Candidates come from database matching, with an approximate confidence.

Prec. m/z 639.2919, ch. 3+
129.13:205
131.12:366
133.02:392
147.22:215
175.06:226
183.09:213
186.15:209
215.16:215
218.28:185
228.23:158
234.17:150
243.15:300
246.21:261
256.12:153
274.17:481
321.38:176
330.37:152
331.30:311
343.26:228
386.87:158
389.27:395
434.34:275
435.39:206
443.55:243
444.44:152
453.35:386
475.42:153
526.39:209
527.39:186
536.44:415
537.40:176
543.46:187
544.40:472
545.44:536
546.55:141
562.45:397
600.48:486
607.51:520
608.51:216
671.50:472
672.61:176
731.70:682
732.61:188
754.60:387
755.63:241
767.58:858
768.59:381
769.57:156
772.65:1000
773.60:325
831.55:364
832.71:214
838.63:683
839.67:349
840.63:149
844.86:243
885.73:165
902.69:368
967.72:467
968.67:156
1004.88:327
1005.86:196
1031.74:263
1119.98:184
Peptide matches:
1. QC(+57.02)SVSPLLEAC(+57.02)AFMM(+15.99)R: 50%
2. QC(+57.02)SVSPLLEAC(+57.02)AFM(+15.99)MR: 50%
Localization is not certain.
Precursor neutral mass: 1914.854 Da
What each peak is for the first candidate:
mz,ion
453.35,y3
600.48,y4
671.50,y5
831.55,y6
902.69,y7
1031.74,y8
475.42,b4
562.45,b5
330.37,b6 2+
772.65,b7
443.55,b8 2+
543.46,b10 2+
544.40,b5-H2O
545.44,b5-NH3
754.60,b7-H2O
885.73,b8 or y15-H2O 2+
546.55,b5-NH3 M+1
672.61,y5 M+1
755.63,b7-H2O M+1
773.60,b7 M+1
832.71,y6 M+1

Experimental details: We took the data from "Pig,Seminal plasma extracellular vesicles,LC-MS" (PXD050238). Taxon: Sus scrofa domesticus. Extracellular vesicles isolated from seminal plasma by differential ultracentrifugation and 0.22 µm filtration; lysed in 8 M urea, reduced, alkylated, trypsin-digested by FASP; C18 nano-LC with 12-step separation on Orbitrap Fusion, data-dependent MS/MS. Sample details: strain: Yorkshire; material: seminal plasma extracellular vesicles; extract: ultracentrifugation-isolated vesicles, urea lysis, FASP trypsin digest. Enzyme: trypsin. For these measurements the instrument was Orbitrap Fusion and fragmentation was done by HCD. Fragment tolerance: 0.5 m/z.